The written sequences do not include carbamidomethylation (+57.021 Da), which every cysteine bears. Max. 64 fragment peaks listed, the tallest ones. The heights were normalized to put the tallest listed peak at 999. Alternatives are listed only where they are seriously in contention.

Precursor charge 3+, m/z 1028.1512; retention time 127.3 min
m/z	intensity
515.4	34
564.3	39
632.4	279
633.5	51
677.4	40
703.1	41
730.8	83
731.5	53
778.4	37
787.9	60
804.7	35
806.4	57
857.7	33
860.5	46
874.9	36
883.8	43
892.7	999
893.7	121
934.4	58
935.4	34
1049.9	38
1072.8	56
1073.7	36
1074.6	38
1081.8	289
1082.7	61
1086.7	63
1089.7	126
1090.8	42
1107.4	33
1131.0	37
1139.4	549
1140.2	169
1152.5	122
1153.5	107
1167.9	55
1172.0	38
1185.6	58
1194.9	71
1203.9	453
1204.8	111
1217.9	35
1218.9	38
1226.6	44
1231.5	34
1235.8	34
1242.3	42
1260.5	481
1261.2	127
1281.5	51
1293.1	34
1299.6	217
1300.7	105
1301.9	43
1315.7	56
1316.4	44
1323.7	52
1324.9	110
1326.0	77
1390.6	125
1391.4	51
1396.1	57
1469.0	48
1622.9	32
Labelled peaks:
b5+ 564.3
y6+ 632.4
y6+ isotope 633.5
b6+ 677.4
y14++ 730.8
b7+ 806.4
y17++ 892.7
y20++ 1081.8
y11+ 1089.7
y11+ isotope 1090.8
y21++ 1139.4
b10+ 1152.5
b10+ isotope 1153.5
y22++ 1203.9
y23++ 1260.5
b11-H2O+ 1281.5
b11+ 1299.6
b11+ isotope 1300.7
y13+ 1323.7
y24++ 1324.9
y25++ 1390.6
b14+ 1622.9
First choice: GVM(+15.99)MELEDCAFPLLHSM(+15.99)IATGDPAVAFK
P(correct): 0.65
Alternatives: GVMM(+15.99)ELEDCAFPLLHSM(+15.99)IATGDPAVAFK - 0.30
Source protein: Malate dehydrogenase (mdh, P61973) | Location: 54-81 | Species: Bdellovibrio bacteriovorus | Observed mass: 3081.432 Da

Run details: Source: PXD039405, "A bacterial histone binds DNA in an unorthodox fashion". Conditions of this sample: organism: Bdellovibrio bacteriovorus; material: cells; extract: sucrose gradient top fraction (soluble cytosolic proteins); method: LTQ Orbitrap Velos, CID, 120 min stepped gradient. Protein digestion was performed with trypsin. Peptides were fragmented with CID. Fragment masses are of low resolution, good to about 0.5 m/z.